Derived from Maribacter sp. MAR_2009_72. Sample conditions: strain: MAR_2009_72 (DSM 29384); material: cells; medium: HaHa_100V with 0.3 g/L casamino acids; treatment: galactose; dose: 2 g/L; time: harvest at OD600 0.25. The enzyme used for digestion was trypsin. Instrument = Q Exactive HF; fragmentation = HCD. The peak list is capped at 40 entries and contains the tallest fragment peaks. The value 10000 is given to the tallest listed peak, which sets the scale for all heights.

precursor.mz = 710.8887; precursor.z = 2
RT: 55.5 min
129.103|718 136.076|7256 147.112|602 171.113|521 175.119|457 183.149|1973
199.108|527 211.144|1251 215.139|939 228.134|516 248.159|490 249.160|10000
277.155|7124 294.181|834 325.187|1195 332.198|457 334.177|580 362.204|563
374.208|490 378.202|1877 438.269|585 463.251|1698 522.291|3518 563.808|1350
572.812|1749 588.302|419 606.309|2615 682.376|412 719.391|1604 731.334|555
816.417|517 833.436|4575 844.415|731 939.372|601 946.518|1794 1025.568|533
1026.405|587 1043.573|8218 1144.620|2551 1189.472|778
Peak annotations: 147.112 y1; 248.159 y2; 362.204 y3; 463.251 y4; 606.309 y5; 719.391 y6; 833.436 y7; 946.518 y8; 1043.573 y9; 522.291 y9++; 1144.620 y10; 572.812 y10++; 277.155 b2; 378.202 b3; 129.103 y1-H2O; 588.302 y5-H2O; 816.417 y7-NH3; 1025.568 y9-H2O; 563.808 y10-H2O++; 249.160 a2; 171.113 int(TP-CO); 183.149 int(PL-CO); 199.108 int(TP); 211.144 int(PL); 215.139 int(LT); 228.134 int(LN); 325.187 int(PLN); 438.269 int(PLNI); 682.376 int(PLNIE[Methyl]T); 136.076 immonium Y
What it could be:
* YLTPLNIE[Methyl]TNTK (prob. 90%)
Chemical formula: C64H105N15O21 | Monoisotopic mass: 1419.7609 Da | Precursor mass error: +1.3 ppm | Bonds covered: 10 of 11 | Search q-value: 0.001 | Neutral mass: 1419.763 Da